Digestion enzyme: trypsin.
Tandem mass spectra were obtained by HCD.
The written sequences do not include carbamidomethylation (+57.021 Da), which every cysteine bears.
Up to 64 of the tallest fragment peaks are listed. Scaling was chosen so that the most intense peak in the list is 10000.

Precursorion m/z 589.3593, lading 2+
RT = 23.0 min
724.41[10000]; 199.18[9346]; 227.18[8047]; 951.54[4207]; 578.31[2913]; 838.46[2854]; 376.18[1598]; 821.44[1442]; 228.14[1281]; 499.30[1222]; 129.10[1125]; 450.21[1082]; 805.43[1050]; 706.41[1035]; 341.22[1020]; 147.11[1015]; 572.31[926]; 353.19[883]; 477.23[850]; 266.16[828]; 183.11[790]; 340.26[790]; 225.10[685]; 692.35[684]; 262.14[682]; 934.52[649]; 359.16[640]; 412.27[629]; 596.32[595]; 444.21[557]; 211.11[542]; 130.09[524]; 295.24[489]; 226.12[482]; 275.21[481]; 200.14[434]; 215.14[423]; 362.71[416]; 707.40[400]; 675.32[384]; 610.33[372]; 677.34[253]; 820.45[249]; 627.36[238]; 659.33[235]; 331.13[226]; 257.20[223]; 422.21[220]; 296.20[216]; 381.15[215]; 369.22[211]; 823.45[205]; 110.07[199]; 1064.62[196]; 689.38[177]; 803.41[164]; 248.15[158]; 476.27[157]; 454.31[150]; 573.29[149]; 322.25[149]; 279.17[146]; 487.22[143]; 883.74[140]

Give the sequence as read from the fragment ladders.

Precursor record: m/z 589.3593 | charge 2+ | neutral mass 1176.704 Da.

y series | from C-terminus | start H2O + H+ (19.018):
y1 147.11: +128.09 = K
y2 275.21: +128.10 = K
y3 412.27: +137.06 = H
y4 499.30: +87.03 = S
y5 627.36: +128.06 = Q
y6 724.41: +97.05 = P
y7 838.46: +114.05 = N
y8 951.54: +113.08 = L/I
y9 1064.62: +113.08 = L/I
Spacing between the final y ion and MH+: 113.09 = L/I

b ladder, read from the N-terminal end, beginning with a proton (1.007):
b2 227.18: +226.17 = tentatively L/I + L/I
b3 340.26: +113.08 = L/I
b4 454.31: +114.05 = N

The peptide comes out as ILLNPQSHKK, calculated mass 1176.698 Da. These steps cannot tell L from I.

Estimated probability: 99%
Assignments:
ion	m/z
y1	147.11
y2	275.21
y3	412.27
y4	499.30
y5	627.36
y6	724.41
y6²⁺	362.71
y7	838.46
y8	951.54
y8²⁺	476.27
y9	1064.62
b2	227.18
b3	340.26
b4	454.31
y1-H2O	129.10
y1-NH3	130.09
y2-H2O	257.20
y5-NH3	610.33
y6-H2O	706.41
y7-H2O	820.45
y7-NH3	821.44
y8-NH3	934.52
b3-H2O	322.25
a2	199.18
int(LN-CO)	200.14
int(SH)	225.10
int(PQ)	226.12
int(LN)	228.14
int(HK)	266.16
int(LLN)	341.22
int(SHK)	353.19
int(PQSH)	450.21
int(PQSHK)	578.31
imm. H	110.07